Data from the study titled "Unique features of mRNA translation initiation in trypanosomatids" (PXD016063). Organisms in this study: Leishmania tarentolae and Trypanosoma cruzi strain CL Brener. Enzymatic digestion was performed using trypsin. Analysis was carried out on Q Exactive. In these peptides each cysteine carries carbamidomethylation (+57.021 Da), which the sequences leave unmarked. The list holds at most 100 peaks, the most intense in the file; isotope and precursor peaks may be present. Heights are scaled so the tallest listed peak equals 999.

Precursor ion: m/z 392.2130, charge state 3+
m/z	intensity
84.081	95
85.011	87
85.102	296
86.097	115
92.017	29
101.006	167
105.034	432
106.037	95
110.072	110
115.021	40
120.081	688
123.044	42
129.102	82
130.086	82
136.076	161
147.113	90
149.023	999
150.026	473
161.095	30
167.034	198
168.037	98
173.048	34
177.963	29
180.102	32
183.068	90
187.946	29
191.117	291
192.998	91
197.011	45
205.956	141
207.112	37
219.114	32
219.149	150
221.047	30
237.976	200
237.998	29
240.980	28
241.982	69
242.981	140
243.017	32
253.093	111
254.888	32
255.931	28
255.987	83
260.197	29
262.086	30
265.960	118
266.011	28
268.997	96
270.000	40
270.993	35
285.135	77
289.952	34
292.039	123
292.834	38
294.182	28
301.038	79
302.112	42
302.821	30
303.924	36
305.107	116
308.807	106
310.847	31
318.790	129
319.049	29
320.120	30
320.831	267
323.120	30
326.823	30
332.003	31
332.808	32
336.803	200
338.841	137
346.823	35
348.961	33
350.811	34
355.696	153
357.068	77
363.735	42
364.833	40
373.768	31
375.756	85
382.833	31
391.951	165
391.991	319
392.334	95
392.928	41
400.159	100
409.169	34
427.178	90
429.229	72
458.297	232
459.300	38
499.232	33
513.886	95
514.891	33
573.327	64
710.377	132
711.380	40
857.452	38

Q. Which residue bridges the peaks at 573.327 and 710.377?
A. It works out to 137.050, which fits histidine (H) (residue mass 137.059).

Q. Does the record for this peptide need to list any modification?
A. No modifications to list.

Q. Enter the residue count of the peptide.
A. 10 residues in total.

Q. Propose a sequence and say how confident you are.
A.
- AFVFHDPTLK (secure, 99%)

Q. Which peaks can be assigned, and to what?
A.
immonium K-NH3: 84.081
immonium L/I: 86.097
immonium H: 110.072
immonium F: 120.081
y1-H2O: 129.102
y1-NH3: 130.086
y1: 147.113
a2: 191.117
b2: 219.114
y2: 260.197
y6++: 355.696
int FHD: 400.159
y7++: 429.229
y4: 458.297
y4 isotope: 459.300
int VFHD: 499.232
y5: 573.327
y6: 710.377
y6 isotope: 711.380
y7: 857.452

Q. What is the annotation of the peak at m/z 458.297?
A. m/z: 458.297 | Ion: y4 | Description: the last 4 residues (PTLK), charge 1+

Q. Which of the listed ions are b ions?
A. b2.